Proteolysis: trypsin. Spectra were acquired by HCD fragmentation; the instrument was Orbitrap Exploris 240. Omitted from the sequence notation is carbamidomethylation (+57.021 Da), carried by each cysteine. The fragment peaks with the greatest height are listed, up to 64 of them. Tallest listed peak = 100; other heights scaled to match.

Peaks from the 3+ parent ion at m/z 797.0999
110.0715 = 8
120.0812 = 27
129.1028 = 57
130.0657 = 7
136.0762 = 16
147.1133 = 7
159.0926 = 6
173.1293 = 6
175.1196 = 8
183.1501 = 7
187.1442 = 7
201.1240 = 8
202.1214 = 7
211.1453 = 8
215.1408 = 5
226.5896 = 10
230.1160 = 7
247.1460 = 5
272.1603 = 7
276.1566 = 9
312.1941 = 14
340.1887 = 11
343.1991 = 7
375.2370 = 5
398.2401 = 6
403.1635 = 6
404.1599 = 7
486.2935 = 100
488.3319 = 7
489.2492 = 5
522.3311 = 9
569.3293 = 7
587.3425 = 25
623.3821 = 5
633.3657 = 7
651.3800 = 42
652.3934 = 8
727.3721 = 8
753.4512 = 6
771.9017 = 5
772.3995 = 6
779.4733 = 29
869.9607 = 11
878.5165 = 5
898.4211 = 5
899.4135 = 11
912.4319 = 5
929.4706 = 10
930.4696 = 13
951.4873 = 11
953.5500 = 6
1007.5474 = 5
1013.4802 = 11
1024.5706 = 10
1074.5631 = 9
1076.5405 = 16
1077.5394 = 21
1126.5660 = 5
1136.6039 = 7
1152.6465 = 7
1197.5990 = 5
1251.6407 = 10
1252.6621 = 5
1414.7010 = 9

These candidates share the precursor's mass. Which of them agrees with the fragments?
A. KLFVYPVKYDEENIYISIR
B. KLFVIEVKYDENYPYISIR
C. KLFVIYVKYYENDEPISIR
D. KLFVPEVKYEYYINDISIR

KLFVYPVKYDEENIYISIR (A). Ion matches (b and y): 13 for A, 7 for B, 5 for C and 5 for D.

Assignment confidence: almost certain
What each peak is: 175.1196 [y1], 375.2370 [y3], 878.5165 [y7], 1007.5474 [y8], 1136.6039 [y9], 1251.6407 [y10], 1414.7010 [y11], 771.9017 [y12^2], 1074.5631 [y17^2], 488.3319 [b4], 651.3800 [b5], 869.9607 [b14^2], 951.4873 [b15^2], 633.3657 [y5-18], 120.0812 [imm F], 136.0762 [imm Y], 772.3995 [y12^2 iso1]